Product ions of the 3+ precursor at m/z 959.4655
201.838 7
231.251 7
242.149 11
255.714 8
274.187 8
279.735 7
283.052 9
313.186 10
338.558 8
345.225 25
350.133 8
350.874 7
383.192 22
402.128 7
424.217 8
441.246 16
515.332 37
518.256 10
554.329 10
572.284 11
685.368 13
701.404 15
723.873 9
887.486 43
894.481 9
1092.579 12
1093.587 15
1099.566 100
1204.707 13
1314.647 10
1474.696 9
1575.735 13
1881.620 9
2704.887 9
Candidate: LQQALMPVADYATC(+57.02)SQPDWWGIAVR
Chance of being right: 99%
Mods: carbamidomethylation on C14
Formula: C129H194N34O37S2
Monoisotopic mass: 2875.3786 Da
Precursor mass error: -1.3 ppm
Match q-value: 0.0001
Residues the ladder does not order: L1-Q2, Q3-A4, P7-A12, S15-Q16, P17-D18, G21-I22, V24-R25
Annotation:
  242.15 b2
  274.19 y2
  313.19 internal QAL
  345.23 y3
  350.13 internal ADY
  383.19 internal PVAD
  424.22 b4-NH3
  441.25 b4
  515.33 y5
  554.33 b5
  685.37 b6
  701.40 y6
  887.49 y7
  1099.57 y9
  1314.65 y11
  1474.70 y12
  1575.74 y13

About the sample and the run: In terms of species, the sample is from Sparus aurata. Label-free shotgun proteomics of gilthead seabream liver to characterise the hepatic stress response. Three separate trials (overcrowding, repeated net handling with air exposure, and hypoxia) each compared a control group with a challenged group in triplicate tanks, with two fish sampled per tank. Recorded for this sample: material: liver; trial: net handling; time: 45 days. The digest was prepared with trypsin. For these measurements the instrument was Q Exactive.